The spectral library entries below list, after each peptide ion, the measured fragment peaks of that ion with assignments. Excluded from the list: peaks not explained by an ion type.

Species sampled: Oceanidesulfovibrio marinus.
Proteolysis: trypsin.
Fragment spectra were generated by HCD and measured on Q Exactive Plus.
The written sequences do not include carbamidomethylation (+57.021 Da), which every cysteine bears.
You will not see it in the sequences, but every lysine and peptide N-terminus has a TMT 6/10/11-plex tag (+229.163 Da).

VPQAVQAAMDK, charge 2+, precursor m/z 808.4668
143.08; 0.01 internal AA
198.12; 0.01 internal PQ-CO
226.12; 0.08 internal PQ
230.17; 0.45 whole tag
297.15; 0.09 internal PQA
299.17; 0.01 internal QAV
301.24; 0.44 a1
329.24; 1.00 b1
370.21; 0.01 internal AVQA
376.28; 0.34 y1
396.22; 0.06 internal PQAV
491.30; 0.07 y2
524.28; 0.03 internal PQAVQ
554.35; 0.03 b3
595.32; 0.01 internal PQAVQA
597.39; 0.01 a4
622.34; 0.06 y3
625.39; 0.06 b4
635.84; 0.02 y10-NH3++
644.35; 0.21 y10++
693.38; 0.11 y4
696.46; 0.01 a5
724.45; 0.06 b5
764.42; 0.11 y5
799.46; 0.01 precursor-H2O++
799.96; 0.03 precursor-NH3++
852.51; 0.04 b6
874.46; 0.01 y6-H2O
875.45; 0.03 y6-NH3
892.48; 0.10 y6
923.55; 0.03 b7
991.54; 0.07 y7
994.59; 0.03 b8
1062.58; 0.07 y8
1240.65; 0.07 b10
1269.67; 0.01 y10-H2O
1287.69; 0.50 y10
Match probability: 0.99

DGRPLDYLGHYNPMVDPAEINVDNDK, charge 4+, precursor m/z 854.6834
141.10; 0.10 internal PA-CO
169.10; 0.20 internal PA
186.12; 0.13 internal NV-CO
213.09; 0.13 internal DP
214.12; 0.09 internal NV
228.13; 0.11 internal IN
229.10; 0.11 internal PM
230.17; 0.33 whole tag
284.12; 0.08 internal DPA
298.14; 0.40 internal PAE
345.20; 0.20 b1
376.28; 0.66 y1
411.22; 0.11 internal PAEI
413.17; 0.16 internal DPAE
442.25; 0.17 b6++
443.19; 0.25 internal PMVD
491.30; 0.20 y2
525.27; 0.08 internal PAEIN
544.28; 0.69 b12+++
576.63; 0.45 b13+++
605.34; 0.48 y3
620.31; 0.22 b14+++
653.33; 0.15 b15+++
672.35; 0.10 y10++
677.36; 0.25 b10++
691.67; 0.59 b16+++
720.37; 1.00 y4
747.70; 0.10 b18+++
758.89; 0.20 b11++
790.72; 0.26 b19+++
815.91; 0.69 b12++
819.44; 0.32 y5
883.49; 0.18 b6
916.46; 0.14 y6-NH3
929.96; 0.21 b14++
933.48; 0.47 y6
979.49; 0.23 b15++
1037.01; 0.68 b16++
1185.57; 0.14 b19++
1343.70; 0.09 y10
Match probability: 0.99

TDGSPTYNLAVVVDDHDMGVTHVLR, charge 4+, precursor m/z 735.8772
110.07; 0.08 imm H
136.08; 1.00 imm Y
171.11; 0.12 internal AV
171.15; 0.10 internal VV-CO
175.12; 0.15 y1
199.14; 0.08 internal VV
200.14; 0.09 internal NL-CO
228.13; 0.09 internal NL
230.17; 0.22 whole tag
270.18; 0.09 internal AVV
278.11; 0.22 internal YN
288.20; 0.08 y2
299.17; 0.09 internal NLA
476.21; 0.08 internal PTYN
524.33; 0.10 y4
572.29; 0.13 b4-H2O
582.80; 0.16 y10++
590.30; 0.60 b4
625.38; 0.13 y5
640.31; 0.11 y11++
697.83; 0.12 y12++
747.36; 0.25 y13++
770.39; 0.31 b6-H2O
781.47; 0.15 y7
788.40; 0.43 b6
796.90; 0.31 y14++
846.43; 0.26 y15++
881.95; 0.31 y16++
912.51; 0.17 y8
951.46; 0.12 b7
1027.54; 0.18 y9
1065.51; 0.24 b8
1394.65; 0.08 y12
Match probability: 0.99